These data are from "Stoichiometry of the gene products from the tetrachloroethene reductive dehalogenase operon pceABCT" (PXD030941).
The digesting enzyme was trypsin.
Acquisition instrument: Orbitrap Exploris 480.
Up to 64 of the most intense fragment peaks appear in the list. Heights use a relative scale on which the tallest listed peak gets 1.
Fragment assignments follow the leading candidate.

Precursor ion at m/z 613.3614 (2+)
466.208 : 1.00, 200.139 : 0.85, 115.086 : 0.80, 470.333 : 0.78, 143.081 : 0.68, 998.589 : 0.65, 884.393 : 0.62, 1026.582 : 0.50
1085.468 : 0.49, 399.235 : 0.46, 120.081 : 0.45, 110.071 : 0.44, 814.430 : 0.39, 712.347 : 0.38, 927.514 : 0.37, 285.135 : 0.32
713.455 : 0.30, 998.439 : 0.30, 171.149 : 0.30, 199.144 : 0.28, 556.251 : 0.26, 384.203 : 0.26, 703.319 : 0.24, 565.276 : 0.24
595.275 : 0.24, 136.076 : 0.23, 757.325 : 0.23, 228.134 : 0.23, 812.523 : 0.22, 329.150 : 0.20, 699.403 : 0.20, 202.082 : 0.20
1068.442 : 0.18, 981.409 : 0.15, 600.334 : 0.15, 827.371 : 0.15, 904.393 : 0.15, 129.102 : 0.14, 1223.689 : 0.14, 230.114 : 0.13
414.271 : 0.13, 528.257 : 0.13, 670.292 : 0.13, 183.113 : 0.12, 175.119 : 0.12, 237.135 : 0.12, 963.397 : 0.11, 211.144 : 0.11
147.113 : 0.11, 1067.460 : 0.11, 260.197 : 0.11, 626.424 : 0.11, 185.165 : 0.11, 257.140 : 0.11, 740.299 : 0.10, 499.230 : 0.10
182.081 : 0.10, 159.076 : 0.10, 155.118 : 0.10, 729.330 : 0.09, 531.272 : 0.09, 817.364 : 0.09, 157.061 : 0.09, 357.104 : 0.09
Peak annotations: 200.139 a2; 470.333 y4; 998.589 y10; 713.455 y7; 228.134 b2; 812.523 y8; 129.102 y1-H2O; 147.113 y1; 260.197 y2; 626.424 y6
Top hit: NIGEVSGVPIIK
Confidence: 99%
Modified residues: none | Theoretical neutral mass: 1224.7078 Da | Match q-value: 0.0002 | Precursor neutral mass: 1224.708 Da